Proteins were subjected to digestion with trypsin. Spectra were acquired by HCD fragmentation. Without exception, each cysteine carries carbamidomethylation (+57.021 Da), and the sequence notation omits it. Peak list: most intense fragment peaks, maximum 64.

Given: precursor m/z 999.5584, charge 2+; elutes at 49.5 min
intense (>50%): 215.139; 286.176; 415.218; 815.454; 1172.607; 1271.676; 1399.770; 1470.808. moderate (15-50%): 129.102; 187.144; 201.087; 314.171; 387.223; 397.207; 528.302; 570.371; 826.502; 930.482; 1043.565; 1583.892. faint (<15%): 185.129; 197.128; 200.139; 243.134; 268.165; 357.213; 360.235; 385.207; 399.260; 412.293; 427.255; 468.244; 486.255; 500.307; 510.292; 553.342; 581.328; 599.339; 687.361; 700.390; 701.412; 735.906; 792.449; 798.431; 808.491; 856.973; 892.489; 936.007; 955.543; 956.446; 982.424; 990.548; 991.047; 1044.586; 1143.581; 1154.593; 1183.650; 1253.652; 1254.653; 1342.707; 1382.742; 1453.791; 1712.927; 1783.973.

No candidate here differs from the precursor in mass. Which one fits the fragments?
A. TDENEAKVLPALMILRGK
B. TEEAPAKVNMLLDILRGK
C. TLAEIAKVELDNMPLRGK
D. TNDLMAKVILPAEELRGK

Best fit: C
Matches among the b and y ions: 1 for A, 1 for B, 26 for C and 1 for D.

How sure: 0.99
Peak assignments:
360.235	y3+
570.371	y5+
701.412	y6+
815.454	y7+
930.482	y8+
1043.565	y9+
1172.607	y10+
1271.676	y11+
1399.770	y12+
700.390	y12++
1470.808	y13+
735.906	y13++
1583.892	y14+
792.449	y14++
1712.927	y15+
856.973	y15++
1783.973	y16+
892.489	y16++
215.139	b2+
286.176	b3+
415.218	b4+
528.302	b5+
599.339	b6+
826.502	b8+
955.543	b9+
1183.650	b11+
129.102	y1-H2O+
553.342	y5-NH3+
798.431	y7-NH3+
1154.593	y10-H2O+
1254.653	y11-NH3+
1382.742	y12-NH3+
1453.791	y13-NH3+
197.128	b2-H2O+
268.165	b3-H2O+
397.207	b4-H2O+
510.292	b5-H2O+
581.328	b6-H2O+
808.491	b8-H2O+
187.144	a2+
387.223	a4+
500.307	a5+
990.548	prec-H2O++
991.047	prec-NH3++
185.129	internal LA
200.139	internal AK
201.087	internal AE
243.134	internal EI
314.171	internal LAE
357.213	internal KVE
385.207	internal AEIA
412.293	internal IAKV
427.255	internal LAEI